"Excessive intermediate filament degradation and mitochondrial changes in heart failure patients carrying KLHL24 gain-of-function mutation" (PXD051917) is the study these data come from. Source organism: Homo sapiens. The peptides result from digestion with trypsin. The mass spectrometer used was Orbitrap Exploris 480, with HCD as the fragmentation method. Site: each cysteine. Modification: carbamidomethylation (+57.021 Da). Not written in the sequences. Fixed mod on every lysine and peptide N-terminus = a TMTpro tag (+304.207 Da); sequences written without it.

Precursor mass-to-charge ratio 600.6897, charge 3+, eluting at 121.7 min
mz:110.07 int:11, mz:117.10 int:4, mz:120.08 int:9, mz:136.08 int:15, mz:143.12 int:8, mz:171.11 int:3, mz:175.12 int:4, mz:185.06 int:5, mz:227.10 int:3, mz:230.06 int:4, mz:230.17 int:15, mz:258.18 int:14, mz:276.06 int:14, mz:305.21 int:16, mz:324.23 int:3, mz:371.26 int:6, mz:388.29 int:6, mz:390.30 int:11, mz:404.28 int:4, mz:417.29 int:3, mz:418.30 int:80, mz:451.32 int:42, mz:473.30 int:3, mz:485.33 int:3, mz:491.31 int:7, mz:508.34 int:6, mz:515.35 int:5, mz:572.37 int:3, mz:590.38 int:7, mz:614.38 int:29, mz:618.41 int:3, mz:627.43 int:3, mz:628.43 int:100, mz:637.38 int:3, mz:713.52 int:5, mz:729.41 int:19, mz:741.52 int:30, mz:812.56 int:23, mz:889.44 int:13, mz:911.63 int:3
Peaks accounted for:
- 451.32: y1
- 614.38: y2
- 729.41: y3
- 889.44: y4
- 418.30: b1
- 515.35: b2
- 628.43: b3
- 741.52: b4
- 812.56: b5
- 911.63: b6
- 390.30: a1
- 713.52: a4
- 143.12: internal AV-CO
- 171.11: internal AV
- 276.06: internal CD
- 324.23: internal PLL
- 136.08: Y immonium
- 305.21: whole tag
First choice: LPLLAVCDYK, probability 99%
Monoisotopic mass: 1799.0512 Da | Precursor mass error: -2.2 ppm | Intensity explained: 76% | Bonds covered: 9 of 9